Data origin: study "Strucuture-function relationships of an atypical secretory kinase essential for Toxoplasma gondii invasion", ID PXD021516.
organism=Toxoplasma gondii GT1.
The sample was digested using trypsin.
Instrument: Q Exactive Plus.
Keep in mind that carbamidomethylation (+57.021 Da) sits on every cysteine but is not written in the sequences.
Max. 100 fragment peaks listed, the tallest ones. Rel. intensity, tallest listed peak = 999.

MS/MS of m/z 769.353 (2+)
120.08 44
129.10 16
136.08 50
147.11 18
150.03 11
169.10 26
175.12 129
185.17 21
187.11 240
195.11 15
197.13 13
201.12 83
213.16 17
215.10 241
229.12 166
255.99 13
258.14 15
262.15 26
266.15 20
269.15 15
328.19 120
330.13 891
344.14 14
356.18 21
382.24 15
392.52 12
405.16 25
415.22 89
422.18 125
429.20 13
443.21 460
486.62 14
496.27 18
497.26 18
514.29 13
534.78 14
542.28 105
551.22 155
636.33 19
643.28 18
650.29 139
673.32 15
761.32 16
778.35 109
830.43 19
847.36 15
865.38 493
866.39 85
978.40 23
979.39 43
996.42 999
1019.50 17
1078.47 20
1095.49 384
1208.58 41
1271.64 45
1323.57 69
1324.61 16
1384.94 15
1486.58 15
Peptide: DVDLVMSQVECSR, probability 99%
Bond coverage: 11 of 12; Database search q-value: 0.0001; Organism: Toxoplasma gondii; Precursor neutral mass: 1536.691 Da; Order not fixed by the main ion series: D1-V2
Interpreted peaks: 996.42 y8; 330.13 b3; 865.38 y7; 443.21 b4; 1095.49 y9; 215.10 b2; 187.11 a2; 229.12 int(DL); 551.22 y4; 650.29 y5; 175.12 y1; 422.18 y3; 328.19 int(VDL); 778.35 y6; 542.28 b5; 415.22 a4; 201.12 int(DL-28); 979.39 y8-17; 1208.58 y10; 262.15 y2; 405.16 y3-17; 185.17 int(LV-28); 1078.47 y9-17; 213.16 int(LV); 761.32 y6-17; 673.32 b6; 847.36 y7-18; 514.29 a5